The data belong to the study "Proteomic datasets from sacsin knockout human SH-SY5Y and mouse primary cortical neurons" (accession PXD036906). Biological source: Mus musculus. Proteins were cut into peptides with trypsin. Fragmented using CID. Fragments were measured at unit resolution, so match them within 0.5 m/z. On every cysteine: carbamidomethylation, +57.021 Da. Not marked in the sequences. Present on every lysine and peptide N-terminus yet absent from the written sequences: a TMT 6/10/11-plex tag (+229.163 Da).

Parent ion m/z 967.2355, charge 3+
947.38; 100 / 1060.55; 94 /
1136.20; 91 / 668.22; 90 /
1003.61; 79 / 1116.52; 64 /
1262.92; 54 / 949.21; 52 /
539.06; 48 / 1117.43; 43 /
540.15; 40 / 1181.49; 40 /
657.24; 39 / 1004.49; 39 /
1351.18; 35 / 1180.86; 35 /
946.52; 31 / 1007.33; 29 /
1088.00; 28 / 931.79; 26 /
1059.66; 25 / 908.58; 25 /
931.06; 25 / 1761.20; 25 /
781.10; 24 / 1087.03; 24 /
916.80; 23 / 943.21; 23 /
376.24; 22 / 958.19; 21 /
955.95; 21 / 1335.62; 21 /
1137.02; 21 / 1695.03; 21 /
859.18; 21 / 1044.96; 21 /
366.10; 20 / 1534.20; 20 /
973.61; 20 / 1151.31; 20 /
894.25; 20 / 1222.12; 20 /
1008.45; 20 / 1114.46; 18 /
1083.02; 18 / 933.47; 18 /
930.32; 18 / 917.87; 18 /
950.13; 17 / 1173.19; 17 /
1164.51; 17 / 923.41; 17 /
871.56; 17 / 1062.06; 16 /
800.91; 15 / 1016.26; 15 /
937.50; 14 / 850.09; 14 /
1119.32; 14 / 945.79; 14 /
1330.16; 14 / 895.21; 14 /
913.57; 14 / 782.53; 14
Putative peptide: QLEILQQQLLQEQALLLEYK - confident
Modified residues: only the fixed ones
Monoisotopic mass: 2898.6836 Da
Precursor error: +0.4 ppm
Bonds covered: 8 of 19
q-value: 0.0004
Protein's organism: Mus musculus
Residues the ladder does not order: Q1-Q6, Q7-Q11, E12-A14
Peaks accounted for: y1 = 376.24; y2 = 539.06; y3 = 668.22; y4 = 781.10; y5 = 894.25; y6 = 1007.33; y9 = 1335.62; y14++ = 973.61; b14++ = 947.38; b15++ = 1003.61; b16++ = 1060.55; b17++ = 1116.52; b18++ = 1181.49; b19++ = 1262.92; y5 isotope = 895.21; y6 isotope = 1008.45